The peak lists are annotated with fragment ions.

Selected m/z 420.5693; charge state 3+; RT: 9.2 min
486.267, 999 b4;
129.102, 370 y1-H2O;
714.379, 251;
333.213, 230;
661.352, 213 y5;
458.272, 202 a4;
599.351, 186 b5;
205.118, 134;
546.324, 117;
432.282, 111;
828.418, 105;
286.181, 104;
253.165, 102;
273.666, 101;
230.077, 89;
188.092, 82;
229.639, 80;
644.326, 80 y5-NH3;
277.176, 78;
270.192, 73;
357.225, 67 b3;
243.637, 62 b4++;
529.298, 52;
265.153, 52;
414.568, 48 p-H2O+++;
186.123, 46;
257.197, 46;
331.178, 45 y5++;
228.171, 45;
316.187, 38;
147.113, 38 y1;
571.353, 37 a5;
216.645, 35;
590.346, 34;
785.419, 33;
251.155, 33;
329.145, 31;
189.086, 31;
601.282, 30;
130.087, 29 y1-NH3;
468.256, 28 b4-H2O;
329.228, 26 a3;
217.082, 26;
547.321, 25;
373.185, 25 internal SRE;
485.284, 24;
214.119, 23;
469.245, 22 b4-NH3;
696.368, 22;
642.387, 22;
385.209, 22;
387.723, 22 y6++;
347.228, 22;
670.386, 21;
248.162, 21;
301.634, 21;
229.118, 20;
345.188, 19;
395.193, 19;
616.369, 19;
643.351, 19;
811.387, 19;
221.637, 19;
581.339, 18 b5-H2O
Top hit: LSRELQEKEK
Confidence: 0.75
Next best: LRSELQEKEK - 0.15

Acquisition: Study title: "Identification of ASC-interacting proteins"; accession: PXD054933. This one is from Mus musculus. The sample: material: bone marrow-derived macrophages; genotype: Asc knockout; treatment: LPS plus ATP; dose: LPS 500 ng/mL, ATP 5 mM; extract: anti-ASC immunoprecipitation. The proteins had been digested by trypsin. Fragmentation by HCD; spectra measured on Q Exactive HF.